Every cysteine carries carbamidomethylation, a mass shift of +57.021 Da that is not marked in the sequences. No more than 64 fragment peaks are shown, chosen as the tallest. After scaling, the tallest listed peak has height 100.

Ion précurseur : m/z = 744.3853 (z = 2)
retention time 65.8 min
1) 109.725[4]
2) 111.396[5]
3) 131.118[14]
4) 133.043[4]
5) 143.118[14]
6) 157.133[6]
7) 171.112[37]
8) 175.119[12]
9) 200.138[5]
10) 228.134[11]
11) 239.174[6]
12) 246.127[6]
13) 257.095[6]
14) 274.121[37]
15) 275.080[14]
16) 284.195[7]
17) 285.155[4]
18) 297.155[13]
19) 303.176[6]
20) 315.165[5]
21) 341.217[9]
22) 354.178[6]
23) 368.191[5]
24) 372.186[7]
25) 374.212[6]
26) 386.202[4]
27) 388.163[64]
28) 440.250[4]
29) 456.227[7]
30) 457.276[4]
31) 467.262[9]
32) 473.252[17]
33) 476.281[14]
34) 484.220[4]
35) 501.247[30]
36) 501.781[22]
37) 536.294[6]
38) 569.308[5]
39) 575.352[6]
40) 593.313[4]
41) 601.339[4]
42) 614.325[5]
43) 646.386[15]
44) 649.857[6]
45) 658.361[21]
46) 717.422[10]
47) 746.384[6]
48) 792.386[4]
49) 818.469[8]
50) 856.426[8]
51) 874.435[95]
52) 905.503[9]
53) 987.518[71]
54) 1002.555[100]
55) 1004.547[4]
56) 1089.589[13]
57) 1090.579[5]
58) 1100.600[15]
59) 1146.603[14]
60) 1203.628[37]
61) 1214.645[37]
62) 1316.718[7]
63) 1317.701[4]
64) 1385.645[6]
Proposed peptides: {"ICNLIESGVQAGAR": "very high, 99%"}
Modifications: only the fixed ones | Chemical formula: C61H106N20O21S | Theoretical neutral mass: 1486.7562 Da | Error: -0.1 ppm | Backbone bonds with an ion: 9 of 13 | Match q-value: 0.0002 | Stretches of unproven order: I1-C2, E6-S7, V9-Q10, G12-A13
Fragment annotation:
ion	m/z
y1	175.12
y3	303.18
y4	374.21
y6	601.34
y7	658.36
y9	874.44
y10	987.52
y11	1100.60
y12	1214.65
b2	274.12
b3	388.16
b4	501.25
b5	614.33
y9-H2O	856.43
b4-NH3	484.22
a2	246.13
a4	473.25
int. NL-CO	200.14
int. NL	228.13
int. CN	275.08
int. GVQ	285.16
int. SGVQ	372.19
Imm-C(cam)	133.04
Probably co-isolated: VALGGSPSTAAVSTLR, 2+, precursor 743.91. Ions: b2 171.11, b3 284.20, b4 341.22, y4 476.28, y5 575.35, y6 646.39, y7 717.42, y8 818.47, y9 905.50, y10 1002.56, y11 1089.59, y12 1146.60, y13 1203.63, y14 1316.72

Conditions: The sample originates from Marchantia polymorpha. Sample conditions: run type: fraction series; material: thallus with rhizoids; pooled conditions: Tak-1, Tak-2, Mpfer-1, Mpmri-1; extract: strong cation exchange fractionation; fraction: SCX fraction 6. The proteins underwent trypsin digestion. Peptides were fragmented with HCD and the spectra were recorded on Q Exactive Plus.